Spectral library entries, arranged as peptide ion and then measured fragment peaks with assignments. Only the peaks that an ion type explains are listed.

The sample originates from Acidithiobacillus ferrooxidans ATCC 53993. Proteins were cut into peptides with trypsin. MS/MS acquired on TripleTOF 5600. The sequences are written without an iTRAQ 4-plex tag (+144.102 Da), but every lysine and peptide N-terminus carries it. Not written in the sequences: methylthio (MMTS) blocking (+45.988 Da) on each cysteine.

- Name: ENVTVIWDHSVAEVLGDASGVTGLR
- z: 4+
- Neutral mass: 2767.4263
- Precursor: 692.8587
            m/z  Intensität [%]       Zuordnung
-----------------------------------------------
        110.070              33           Imm-H
        145.110               6      intact tag
        175.116              19              y1
        225.097              15          int HS
        246.153              14              a1
        253.093              14          int DH
        258.141               6         int SVA
        271.177              10          y2-NH3
        274.152              23              b1
        328.194              12          y3-NH3
        345.220              20              y3
        385.208               6        int VLGD
        388.192              39              b2
        395.200               6        int HSVA
        415.195               6         int IWD
        428.258               7          y4-H2O
        429.241              21          y4-NH3
        439.171              14         int WDH
        446.267              47              y4
        459.269              24              a3
        487.258              61              b3
        545.335              22              y5
        570.297              75          b4-H2O
        585.327              12          y6-NH3
        588.310              52              b4
        602.354              82              y6
        669.369              68          b5-H2O
        671.386              11          y7-H2O
        687.381              69              b5
        689.391             100              y7
        739.382               7       b12-H2O++
        742.419              10          y8-H2O
        760.425              57              y8
        800.462              67              b6
        875.448              27              y9
        914.464              22         y10-H2O
        932.477              83             y10
        986.532              13              b7
       1027.564               6         y11-H2O
       1045.558              14             y11
       1101.567              70              b8
       1210.629              14              a9
       1238.621              26              b9
       1297.651              23           b24++
       1307.629              47         b10-H2O
       1325.651              63             b10
       1406.702              34         b11-H2O
       1424.722              24             b11
       1495.762              40             b12
       1596.810              10             a13
       1606.790              13         b13-H2O
       1624.795              63             b13
       1695.869               8             a14
       1723.880              12             b14
Confidence: near certain, 99%